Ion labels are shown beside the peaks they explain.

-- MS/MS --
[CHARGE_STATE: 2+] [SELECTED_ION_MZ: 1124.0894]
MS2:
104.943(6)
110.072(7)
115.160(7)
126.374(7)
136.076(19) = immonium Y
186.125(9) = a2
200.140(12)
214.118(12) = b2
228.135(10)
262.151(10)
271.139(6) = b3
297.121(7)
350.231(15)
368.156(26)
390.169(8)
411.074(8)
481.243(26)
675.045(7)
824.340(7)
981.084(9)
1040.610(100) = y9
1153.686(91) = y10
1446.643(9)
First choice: NVGMEYAETVLPSLVNEIIR (prob. 60%)
Neutral mass: 2246.164 Da

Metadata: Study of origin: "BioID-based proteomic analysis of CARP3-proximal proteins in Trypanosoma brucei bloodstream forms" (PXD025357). organism=Trypanosoma brucei. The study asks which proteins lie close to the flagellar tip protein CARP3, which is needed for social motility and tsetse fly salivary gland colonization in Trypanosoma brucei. Conditions of this sample: material: cells; time: bloodstream form. Digestion: trypsin. Acquired on Q Exactive. Fragment m/z values are singly charged equivalents where a charge could be assigned, and as recorded otherwise.